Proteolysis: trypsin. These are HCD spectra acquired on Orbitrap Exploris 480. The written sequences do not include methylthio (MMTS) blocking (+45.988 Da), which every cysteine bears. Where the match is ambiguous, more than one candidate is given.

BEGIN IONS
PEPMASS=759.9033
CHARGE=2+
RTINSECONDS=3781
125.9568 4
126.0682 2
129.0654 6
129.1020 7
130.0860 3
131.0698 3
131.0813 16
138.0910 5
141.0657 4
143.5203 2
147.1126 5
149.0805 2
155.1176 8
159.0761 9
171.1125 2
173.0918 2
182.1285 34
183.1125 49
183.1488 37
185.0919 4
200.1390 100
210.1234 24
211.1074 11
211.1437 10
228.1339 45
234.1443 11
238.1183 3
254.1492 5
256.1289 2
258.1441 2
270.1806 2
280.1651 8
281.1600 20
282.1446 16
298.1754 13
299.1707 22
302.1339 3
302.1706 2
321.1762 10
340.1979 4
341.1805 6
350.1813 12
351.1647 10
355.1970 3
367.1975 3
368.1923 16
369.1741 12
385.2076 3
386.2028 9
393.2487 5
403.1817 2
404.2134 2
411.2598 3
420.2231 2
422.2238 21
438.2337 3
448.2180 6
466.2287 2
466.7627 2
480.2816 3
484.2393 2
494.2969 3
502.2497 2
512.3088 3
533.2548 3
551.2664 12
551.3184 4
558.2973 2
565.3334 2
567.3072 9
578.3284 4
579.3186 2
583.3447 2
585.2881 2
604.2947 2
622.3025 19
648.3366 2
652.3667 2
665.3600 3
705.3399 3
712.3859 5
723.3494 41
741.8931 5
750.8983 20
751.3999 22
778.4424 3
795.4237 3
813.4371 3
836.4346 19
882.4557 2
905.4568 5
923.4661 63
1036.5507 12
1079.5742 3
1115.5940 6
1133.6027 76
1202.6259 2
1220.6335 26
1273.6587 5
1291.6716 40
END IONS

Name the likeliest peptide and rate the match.
QVASPISITAETSSK
Match confidence: near certain, 99%

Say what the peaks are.
| m/z | ion |
|---|---|
| 129.10 | y1-H2O |
| 130.09 | y1-NH3 |
| 131.08 | int(AS-CO) |
| 141.07 | int(AS-H2O) |
| 147.11 | y1 |
| 159.08 | int(AS) |
| 171.11 | int(VA) |
| 173.09 | int(TA) |
| 183.15 | int(PI-CO) |
| 185.09 | int(SP) |
| 200.14 | a2 |
| 210.12 | b2-H2O |
| 211.11 | b2-NH3 |
| 211.14 | int(PI) |
| 228.13 | b2 |
| 234.14 | y2 |
| 238.12 | int(ASP-H2O) |
| 256.13 | int(ASP) |
| 258.14 | int(VAS) |
| 280.17 | int(SPI-H2O) |
| 281.16 | b3-H2O |
| 282.14 | b3-NH3 |
| 298.18 | int(SPI) |
| 299.17 | b3 |
| 302.13 | int(TAE) |
| 302.17 | int(SIT) |
| 321.18 | y3 |
| 355.20 | int(VASP) |
| 368.19 | b4-H2O |
| 369.17 | b4-NH3 |
| 385.21 | int(SPIS) |
| 386.20 | b4 |
| 403.18 | int(TAET) |
| 404.21 | y4-H2O |
| 411.26 | int(PISI) |
| 422.22 | y4 |
| 466.23 | b5-NH3 |
| 512.31 | int(PISIT) |
| 533.25 | y5-H2O |
| 551.27 | y5 |
| 558.30 | y11-H2O^2+ |
| 567.31 | y11^2+ |
| 578.33 | b6-H2O |
| 579.32 | b6-NH3 |
| 583.34 | int(PISITA) |
| 604.29 | y6-H2O |
| 622.30 | y6 |
| 665.36 | b7-H2O |
| 705.34 | y7-H2O |
| 723.35 | y7 |
| 750.90 | prec-H2O^2+ |
| 751.40 | prec-H2O^2+ iso1 |
| 778.44 | b8-H2O |
| 836.43 | y8 |
| 905.46 | y9-H2O |
| 923.47 | y9 |
| 1036.55 | y10 |
| 1079.57 | b11-H2O |
| 1115.59 | y11-H2O |
| 1133.60 | y11 |
| 1202.63 | y12-H2O |
| 1220.63 | y12 |
| 1273.66 | y13-H2O |
| 1291.67 | y13 |

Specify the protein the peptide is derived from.
Uncharacterized protein (AXG93_1823s1020, A0A176VWK6), residues 1341 to 1355.

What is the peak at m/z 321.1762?
The peak at m/z 321.1762 is the ion y3, which here means the last 3 residues (SSK), charge 1+.

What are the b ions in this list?
b2, b3 and b4.

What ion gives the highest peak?
m/z 200.1390 is assigned as a2, that is, the first 2 residues (QV), charge 1+, minus CO.